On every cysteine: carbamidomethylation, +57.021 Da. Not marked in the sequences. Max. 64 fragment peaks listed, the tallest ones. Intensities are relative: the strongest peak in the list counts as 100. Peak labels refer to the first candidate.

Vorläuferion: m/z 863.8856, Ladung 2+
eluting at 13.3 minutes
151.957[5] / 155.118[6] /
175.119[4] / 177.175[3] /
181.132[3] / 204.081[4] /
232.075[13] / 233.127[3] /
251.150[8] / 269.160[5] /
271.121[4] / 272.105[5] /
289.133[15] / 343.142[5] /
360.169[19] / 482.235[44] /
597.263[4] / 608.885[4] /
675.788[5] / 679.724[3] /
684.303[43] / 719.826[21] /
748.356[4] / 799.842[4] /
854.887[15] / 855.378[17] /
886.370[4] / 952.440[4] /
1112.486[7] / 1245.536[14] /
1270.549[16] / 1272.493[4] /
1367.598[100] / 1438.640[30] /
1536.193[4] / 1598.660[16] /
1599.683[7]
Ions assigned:
mz,ion
175.12,y1
482.24,y4
597.26,y5
952.44,y8
1112.49,y9
1270.55,y11
1367.60,y12
684.30,y12(2+)
1438.64,y13
719.83,y13(2+)
1598.66,y14
799.84,y14(2+)
289.13,b2
360.17,b3
1245.54,b11
675.79,y12-17(2+)
271.12,b2-18
272.11,b2-17
343.14,b3-17
854.89,precursor-18(2+)
855.38,precursor-17(2+)
204.08,int(CA-28)
232.08,int(CA)
Shortlist:
  KCAPGTCQNLDGSYR, confident, 99%
Mods: only the fixed ones; Molecular formula: C69H111N23O25S2; Calculated monoisotopic mass: 1725.7563 Da; Precursor error: +0.2 ppm; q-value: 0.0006; Taxon: Homo sapiens; Measured neutral mass: 1725.757 Da

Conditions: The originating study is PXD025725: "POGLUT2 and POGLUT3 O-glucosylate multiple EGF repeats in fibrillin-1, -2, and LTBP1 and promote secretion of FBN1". The sample is from Homo sapiens. Recorded for this sample: strain: HEK293T; material: recombinant protein purified from conditioned medium; genotype: POGLUT2 and POGLUT3 double knockout; protein: FBN1 C-terminal fragment. Proteolysis: trypsin. Fragment spectra were generated by HCD and measured on Q Exactive.